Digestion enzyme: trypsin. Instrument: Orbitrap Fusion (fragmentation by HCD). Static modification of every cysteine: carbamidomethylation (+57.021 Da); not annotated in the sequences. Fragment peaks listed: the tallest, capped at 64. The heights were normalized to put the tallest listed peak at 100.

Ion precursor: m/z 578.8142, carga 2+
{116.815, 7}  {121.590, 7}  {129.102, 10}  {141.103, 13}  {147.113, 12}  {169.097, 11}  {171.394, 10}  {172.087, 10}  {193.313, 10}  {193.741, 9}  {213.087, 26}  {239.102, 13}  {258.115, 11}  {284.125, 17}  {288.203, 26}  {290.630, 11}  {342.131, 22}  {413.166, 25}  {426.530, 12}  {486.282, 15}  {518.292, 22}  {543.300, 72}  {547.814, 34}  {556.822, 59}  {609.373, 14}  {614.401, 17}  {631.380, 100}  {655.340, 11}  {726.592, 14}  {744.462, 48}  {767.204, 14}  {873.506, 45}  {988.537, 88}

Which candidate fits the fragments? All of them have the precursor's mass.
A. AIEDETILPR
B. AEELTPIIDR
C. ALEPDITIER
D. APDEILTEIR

APDEILTEIR, candidate D. In terms of matched b and y ions, the counts are 1 for A, 1 for B, 3 for C and 10 for D.

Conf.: 0.99
Annotated peaks:
288.203,y2 +IR
518.292,y4 +TE
631.380,y5 +L
744.462,y6 +I
873.506,y7 +E
988.537,y8 +D
543.300,y9++ +P
169.097,b2 +AP
284.125,b3 +D
413.166,b4 +E
141.103,a2
213.087,int PD
342.131,int PDE